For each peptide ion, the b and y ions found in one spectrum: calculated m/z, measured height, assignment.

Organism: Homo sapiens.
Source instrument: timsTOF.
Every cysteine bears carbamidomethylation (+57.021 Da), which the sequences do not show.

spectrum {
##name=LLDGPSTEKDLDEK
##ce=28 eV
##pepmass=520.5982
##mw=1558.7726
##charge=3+
m/z	intensité	attribution
1218.585	8.89	y11
1161.563	14.01	y10
1064.511	19.14	y9
1056.521	13.75	b10
977.479	28.83	y8
876.431	21.29	y7
747.388	25.88	y6
723.852	33.15	y13++
684.356	16.71	b7
667.310	90.82	y12++
619.293	34.23	y5
609.796	100.00	y11++
583.309	24.26	b6
581.285	44.75	y10++
504.266	32.35	y4
399.224	37.74	b4
391.182	27.49	y3
276.155	33.15	y2
227.175	42.85	b2
}

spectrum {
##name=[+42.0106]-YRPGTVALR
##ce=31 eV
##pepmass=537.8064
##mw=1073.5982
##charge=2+
m/z	intensité	attribution
900.494	13.76	b8
787.410	19.32	b7
716.373	18.18	b6
713.430	100.00	y7
617.304	11.61	b5
616.378	12.62	y6
559.356	6.06	y5
458.309	7.57	y4
362.182	10.86	b2
359.240	6.57	y3
}

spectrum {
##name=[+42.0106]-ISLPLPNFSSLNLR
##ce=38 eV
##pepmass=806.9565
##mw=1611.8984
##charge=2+
m/z	intensité	attribution
1370.779	13.67	y12
1257.695	48.83	y11
1160.642	15.23	y10
1047.558	53.12	y9
1011.551	15.23	b9
950.505	14.45	y8
836.462	19.92	y7
689.394	25.00	y6
602.362	17.97	y5
566.355	56.64	b5
515.330	18.36	y4
453.271	100.00	b4
402.246	18.36	y3
356.218	22.66	b3
288.203	32.03	y2
243.134	57.42	b2
}

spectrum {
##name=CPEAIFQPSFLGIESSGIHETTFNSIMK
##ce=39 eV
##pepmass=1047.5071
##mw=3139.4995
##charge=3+
m/z	intensité	attribution
1377.683	45.95	y12
1342.175	29.74	y24++
1285.633	58.79	y23++
1275.104	45.26	b23++
1212.099	73.63	y22++
1148.070	41.89	y21++
1100.523	76.37	b20++
1056.027	68.26	y19++
943.434	43.24	b8
846.381	60.79	b7
718.323	60.79	b6
689.345	99.32	y12++
571.254	100.00	b5
478.269	23.65	y4
458.170	66.21	b4
387.133	53.37	b3
}

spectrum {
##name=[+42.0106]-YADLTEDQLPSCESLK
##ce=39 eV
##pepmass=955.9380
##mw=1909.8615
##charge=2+
m/z	intensité	attribution
1519.731	31.20	y13
1406.647	34.03	y12
1305.599	42.55	y11
1176.557	26.25	y10
1091.489	47.51	b9
1061.530	68.80	y9
978.405	49.63	b8
933.471	70.90	y8
850.346	65.23	b7
820.387	100.00	y7
735.320	35.45	b6
723.334	99.27	y6
636.302	65.23	y5
606.277	50.34	b5
505.229	62.40	b4
392.145	63.82	b3
347.229	40.43	y3
260.197	33.33	y2
}